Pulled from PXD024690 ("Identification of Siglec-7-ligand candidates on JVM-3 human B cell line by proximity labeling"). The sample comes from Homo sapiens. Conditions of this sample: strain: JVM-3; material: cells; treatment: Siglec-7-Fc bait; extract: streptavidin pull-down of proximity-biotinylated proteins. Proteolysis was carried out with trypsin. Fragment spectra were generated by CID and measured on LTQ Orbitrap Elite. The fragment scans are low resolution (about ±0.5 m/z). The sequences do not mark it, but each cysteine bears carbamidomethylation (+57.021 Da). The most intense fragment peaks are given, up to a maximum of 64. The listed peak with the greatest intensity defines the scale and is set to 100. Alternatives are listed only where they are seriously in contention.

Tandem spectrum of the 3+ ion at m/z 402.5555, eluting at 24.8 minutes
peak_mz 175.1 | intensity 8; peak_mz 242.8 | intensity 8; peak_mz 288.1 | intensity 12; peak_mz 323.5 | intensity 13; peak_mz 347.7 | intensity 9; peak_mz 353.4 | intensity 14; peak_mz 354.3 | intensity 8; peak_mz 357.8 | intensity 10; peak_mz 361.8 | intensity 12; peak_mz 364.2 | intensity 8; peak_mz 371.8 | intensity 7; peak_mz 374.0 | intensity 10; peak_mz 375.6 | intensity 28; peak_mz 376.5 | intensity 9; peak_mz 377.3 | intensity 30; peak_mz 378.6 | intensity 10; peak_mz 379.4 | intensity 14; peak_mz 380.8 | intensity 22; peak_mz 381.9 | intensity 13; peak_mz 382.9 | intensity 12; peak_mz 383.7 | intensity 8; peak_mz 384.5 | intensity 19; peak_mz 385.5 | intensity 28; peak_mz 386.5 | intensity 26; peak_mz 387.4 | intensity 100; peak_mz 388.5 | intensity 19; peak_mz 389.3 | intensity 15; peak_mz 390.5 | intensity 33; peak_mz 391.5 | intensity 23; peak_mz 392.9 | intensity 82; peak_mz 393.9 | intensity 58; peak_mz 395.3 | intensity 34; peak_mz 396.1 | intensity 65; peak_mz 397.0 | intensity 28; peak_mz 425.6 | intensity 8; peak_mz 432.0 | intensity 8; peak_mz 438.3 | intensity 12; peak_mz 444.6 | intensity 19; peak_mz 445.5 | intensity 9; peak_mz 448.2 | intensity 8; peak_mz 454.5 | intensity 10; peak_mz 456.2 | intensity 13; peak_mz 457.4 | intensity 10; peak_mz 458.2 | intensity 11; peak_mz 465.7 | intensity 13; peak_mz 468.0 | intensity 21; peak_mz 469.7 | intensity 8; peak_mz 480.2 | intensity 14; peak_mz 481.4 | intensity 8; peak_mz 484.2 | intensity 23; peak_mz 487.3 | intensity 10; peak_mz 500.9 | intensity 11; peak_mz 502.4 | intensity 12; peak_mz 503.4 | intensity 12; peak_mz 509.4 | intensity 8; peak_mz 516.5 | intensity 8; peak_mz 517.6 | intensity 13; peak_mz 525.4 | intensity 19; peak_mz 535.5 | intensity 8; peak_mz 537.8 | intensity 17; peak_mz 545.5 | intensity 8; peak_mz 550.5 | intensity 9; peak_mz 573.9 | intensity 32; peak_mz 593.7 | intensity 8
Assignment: RRPSPQPS(fo)PR, 55% / RRPS(fo)PQPSPR, 20%
The doubt is over which residue is modified.
Neutral mass: 1204.645 Da
Fragment matches for the first candidate:
175.1  y1
387.4  y3
484.2  y4
242.8  y4^2+
525.4  y9^2+
361.8  b6^2+
468.0  b8^2+
388.5  y3 13C